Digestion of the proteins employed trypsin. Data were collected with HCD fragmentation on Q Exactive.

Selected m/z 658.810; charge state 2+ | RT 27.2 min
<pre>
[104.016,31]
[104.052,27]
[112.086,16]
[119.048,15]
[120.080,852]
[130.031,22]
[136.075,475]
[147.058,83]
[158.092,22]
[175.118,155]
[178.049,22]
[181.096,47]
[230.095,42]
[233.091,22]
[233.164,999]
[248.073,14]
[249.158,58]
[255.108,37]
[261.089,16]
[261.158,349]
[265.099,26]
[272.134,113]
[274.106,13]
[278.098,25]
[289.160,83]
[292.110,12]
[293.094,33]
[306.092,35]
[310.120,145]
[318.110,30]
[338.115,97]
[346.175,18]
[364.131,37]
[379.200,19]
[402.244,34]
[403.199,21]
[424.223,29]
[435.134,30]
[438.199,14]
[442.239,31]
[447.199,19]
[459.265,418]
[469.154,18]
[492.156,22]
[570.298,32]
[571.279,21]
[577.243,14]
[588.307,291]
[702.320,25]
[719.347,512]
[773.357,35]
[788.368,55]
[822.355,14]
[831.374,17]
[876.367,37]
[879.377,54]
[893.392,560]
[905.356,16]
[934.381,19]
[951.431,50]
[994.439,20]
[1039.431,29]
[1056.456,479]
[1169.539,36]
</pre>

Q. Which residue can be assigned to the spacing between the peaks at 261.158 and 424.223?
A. The gap amounts to 163.065; the matching residue is tyrosine (Y) at residue mass 163.063.

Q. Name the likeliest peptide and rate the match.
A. FLYC(pam)MEGINR
Est. probability: 90%

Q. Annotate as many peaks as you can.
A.
- imm(M), 104.05
- imm(R-NH3), 112.09
- imm(F), 120.08
- imm(Y), 136.08
- y1-NH3, 158.09
- y1, 175.12
- a2, 233.16
- internal ME, 261.09
- b2, 261.16
- y2-NH3, 272.13
- internal C(pam)M-CO, 278.10
- y2, 289.16
- internal C(pam)M, 306.09
- internal YC(pam)-CO, 310.12
- internal MEG, 318.11
- internal YC(pam), 338.12
- y3, 402.24
- b3, 424.22
- internal C(pam)ME, 435.13
- y7-H2O++, 438.20
- y4-NH3, 442.24
- y7++, 447.20
- y4, 459.27
- internal YC(pam)M, 469.15
- internal C(pam)MEG, 492.16
- y5-H2O, 570.30
- y5-NH3, 571.28
- y5, 588.31
- y6-NH3, 702.32
- y6, 719.35
- y7-NH3, 876.37
- y7, 893.39
- y8-NH3, 1039.43
- y8, 1056.46
- y9, 1169.54

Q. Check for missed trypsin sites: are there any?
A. Count: 0.

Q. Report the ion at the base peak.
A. mz=233.164; ion=a2; description=the first 2 residues (FL), charge 1+, minus CO

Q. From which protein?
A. Ribulose bisphosphate carboxylase large chain (rbcL, Q9TK52), residues 222 to 231.

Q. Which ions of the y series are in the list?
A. y1, y2, y3, y4, y5, y6, y7, y8 and y9.